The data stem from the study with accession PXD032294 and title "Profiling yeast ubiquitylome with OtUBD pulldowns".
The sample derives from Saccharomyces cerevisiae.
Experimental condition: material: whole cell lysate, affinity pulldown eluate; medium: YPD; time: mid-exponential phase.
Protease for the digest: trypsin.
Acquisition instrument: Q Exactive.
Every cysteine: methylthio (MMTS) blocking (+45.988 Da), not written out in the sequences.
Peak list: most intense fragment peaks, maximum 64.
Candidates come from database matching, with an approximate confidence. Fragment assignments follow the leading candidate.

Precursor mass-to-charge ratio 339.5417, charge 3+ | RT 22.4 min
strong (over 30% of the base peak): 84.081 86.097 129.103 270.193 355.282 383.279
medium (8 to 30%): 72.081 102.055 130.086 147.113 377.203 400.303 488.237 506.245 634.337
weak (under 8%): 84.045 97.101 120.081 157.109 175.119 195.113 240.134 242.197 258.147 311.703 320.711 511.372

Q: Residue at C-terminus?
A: Lysine (K).

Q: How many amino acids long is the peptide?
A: Residue count: 8.

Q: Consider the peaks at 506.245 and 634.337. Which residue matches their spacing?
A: Spacing 128.092 -> lysine (K), residue mass 128.095.

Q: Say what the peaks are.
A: 147.113 -> y1 +K, 377.203 -> y3 +TE, 506.245 -> y4 +E, 634.337 -> y5 +K, 270.193 -> b2 +RI, 383.279 -> b3 +I, 511.372 -> b4 +K, 320.711 -> b5²⁺ +E, 129.103 -> y1-H2O, 130.086 -> y1-NH3, 258.147 -> y2-H2O, 488.237 -> y4-H2O, 311.703 -> b5-H2O²⁺, 242.197 -> a2, 355.282 -> a3, 84.045 -> imm E-H2O, 84.081 -> imm K-NH3, 86.097 -> imm L/I, 102.055 -> imm E

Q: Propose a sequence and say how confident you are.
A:
#1 RIIKETEK (99%)

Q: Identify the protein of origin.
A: Ubiquitin-conjugating enzyme E2 13 (UBC13, P52490), residues 7 to 14.

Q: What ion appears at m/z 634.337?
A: The signal at m/z 634.337 is annotated y5: the last 5 residues (KETEK), charge 1+.

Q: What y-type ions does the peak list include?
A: y1, y3, y4 and y5.